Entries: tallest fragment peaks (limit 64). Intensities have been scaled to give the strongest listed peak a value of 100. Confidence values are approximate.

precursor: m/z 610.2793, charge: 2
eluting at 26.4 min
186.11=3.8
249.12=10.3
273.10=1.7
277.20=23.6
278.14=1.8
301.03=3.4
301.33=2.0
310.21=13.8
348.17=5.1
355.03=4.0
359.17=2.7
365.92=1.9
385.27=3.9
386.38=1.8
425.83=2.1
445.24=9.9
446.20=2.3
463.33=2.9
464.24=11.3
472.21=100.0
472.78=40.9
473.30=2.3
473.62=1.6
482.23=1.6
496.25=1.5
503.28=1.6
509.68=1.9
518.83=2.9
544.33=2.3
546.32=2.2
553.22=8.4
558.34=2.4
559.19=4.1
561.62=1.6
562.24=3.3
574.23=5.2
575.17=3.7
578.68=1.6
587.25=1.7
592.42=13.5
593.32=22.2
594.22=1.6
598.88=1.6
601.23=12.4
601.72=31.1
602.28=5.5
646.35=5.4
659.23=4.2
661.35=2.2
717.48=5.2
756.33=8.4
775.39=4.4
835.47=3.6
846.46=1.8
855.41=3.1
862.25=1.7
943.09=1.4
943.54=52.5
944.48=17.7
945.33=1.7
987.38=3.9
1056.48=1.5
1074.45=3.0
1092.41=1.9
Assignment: FEPEASNPSNK, 99%
PTMs: none
Molecular formula: C52H78N14O20
Calculated mass: 1218.5517 Da
Precursor mass error: -6.3 ppm
Bond coverage: 6 of 10
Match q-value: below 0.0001
Order not shown by the fragments: F1-E2, P3-E4, S9-K11
Fragment ions:
348.17	y3
445.24	y4
559.19	y5
646.35	y6
717.48	y7
359.17	y7 2+
943.54	y9
472.21	y9 2+
277.20	b2
503.28	b4
574.23	b5
661.35	b6
775.39	b7
855.41	b8-NH3
249.12	a2
546.32	a5
601.72	parent-H2O 2+
446.20	y4 isotope
944.48	y9 isotope

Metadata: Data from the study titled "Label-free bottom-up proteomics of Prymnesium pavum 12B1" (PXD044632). The sample was obtained from Prymnesium parvum. Recorded for this sample: strain: 12B1; material: lyophilized cell pellet; extract: tryptic peptides (urea/SDS lysate). Protein cleavage by trypsin. Fragmentation: CID; instrument: Orbitrap Fusion. Fragment m/z values are accurate only to about 0.5.